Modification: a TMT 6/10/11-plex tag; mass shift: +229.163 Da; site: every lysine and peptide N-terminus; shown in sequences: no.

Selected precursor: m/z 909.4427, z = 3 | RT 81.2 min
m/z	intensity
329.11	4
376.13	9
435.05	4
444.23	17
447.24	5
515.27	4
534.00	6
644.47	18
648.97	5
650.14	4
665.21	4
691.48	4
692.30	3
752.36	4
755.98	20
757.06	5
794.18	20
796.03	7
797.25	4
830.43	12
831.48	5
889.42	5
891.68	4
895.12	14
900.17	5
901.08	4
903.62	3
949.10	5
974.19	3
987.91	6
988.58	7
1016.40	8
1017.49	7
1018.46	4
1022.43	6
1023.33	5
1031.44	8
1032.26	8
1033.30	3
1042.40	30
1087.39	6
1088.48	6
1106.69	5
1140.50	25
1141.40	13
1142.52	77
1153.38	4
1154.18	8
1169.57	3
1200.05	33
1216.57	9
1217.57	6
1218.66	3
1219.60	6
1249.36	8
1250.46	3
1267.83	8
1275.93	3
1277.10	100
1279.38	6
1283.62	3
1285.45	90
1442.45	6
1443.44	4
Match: VDAEWWAETLRPYQSPFMDR
Probability correct: 0.99
Calculated monoisotopic mass: 2725.3162 Da
Share of listed intensity explained: 57%
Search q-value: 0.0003
Protein: DNA repair protein complementing XP-C cells (XPC, Q01831)
Position in protein: 598-617
Annotated peaks: b19^2 at 1277.10, y18^2 at 1142.52, y16^2 at 1042.40, y9 at 1140.50, y12^2 at 755.98, b11^2 at 794.18, b4 at 644.47, b2 at 444.23, y9 13C at 1141.40, b5 at 830.43, b8 at 1216.57, b6 at 1016.40, b19-H2O^2 at 1267.83, b15^2 at 1031.44, b8 13C at 1217.57, b7 at 1087.39, b14^2 at 987.91, b5 13C at 831.48, y17^2 at 1106.69, y10^2 at 648.97, y15^2 at 949.10, y6 at 752.36, b3 at 515.27, b1 at 329.11, y5 at 665.21

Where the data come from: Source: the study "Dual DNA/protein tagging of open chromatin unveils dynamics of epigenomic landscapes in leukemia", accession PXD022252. Origin (species): Homo sapiens. The peptides result from digestion with trypsin. Mass spectrometer LTQ Orbitrap, fragmentation CID. Expect fragment mass errors of up to 0.5 m/z.